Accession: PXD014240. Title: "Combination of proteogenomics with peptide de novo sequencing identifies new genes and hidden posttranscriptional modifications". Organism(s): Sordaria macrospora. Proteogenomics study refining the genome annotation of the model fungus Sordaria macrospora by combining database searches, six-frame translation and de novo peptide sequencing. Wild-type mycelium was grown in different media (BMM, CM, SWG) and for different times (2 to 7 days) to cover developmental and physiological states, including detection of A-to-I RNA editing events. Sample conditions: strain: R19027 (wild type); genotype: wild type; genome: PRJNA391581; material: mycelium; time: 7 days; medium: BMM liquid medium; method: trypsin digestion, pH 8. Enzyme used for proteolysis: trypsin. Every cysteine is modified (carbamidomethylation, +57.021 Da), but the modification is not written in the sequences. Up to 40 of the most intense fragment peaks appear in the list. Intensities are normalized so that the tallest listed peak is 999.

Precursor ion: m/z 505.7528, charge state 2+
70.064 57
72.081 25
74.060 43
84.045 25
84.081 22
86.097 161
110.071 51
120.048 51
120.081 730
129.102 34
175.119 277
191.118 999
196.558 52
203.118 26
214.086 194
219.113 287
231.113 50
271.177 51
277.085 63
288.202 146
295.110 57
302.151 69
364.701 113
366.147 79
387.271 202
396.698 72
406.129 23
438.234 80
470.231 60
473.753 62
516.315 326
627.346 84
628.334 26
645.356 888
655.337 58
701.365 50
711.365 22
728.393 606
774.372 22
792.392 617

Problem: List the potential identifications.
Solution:
#1 AFM[Oxidation]EEVIR (0.99)

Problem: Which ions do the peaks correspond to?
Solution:
191.118	a2
645.356	y5
120.081	imm(F)
792.392	y6
728.393	y6-CH4SO
516.315	y4
219.113	b2
175.119	y1
387.271	y3
86.097	imm(L/I)
288.202	y2
364.701	y6-CH4SO++
627.346	y5-H2O
438.234	y7-CH4SO++
366.147	b3
396.698	y6++
302.151	b3-CH4SO
277.085	internal-M[Oxidation]E
473.753	precursor-CH4SO++
470.231	y7++
295.110	internal-FM[Oxidation]
271.177	y2-NH3
628.334	y5-NH3
84.045	imm(E-H2O)
72.081	imm(V)
406.129	internal-M[Oxidation]EE

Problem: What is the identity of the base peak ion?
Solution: That peak, m/z 191.118, is a2: the first 2 residues (AF), charge 1+, minus CO.

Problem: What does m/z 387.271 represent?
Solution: The signal at m/z 387.271 is annotated y3: the last 3 residues (VIR), charge 1+.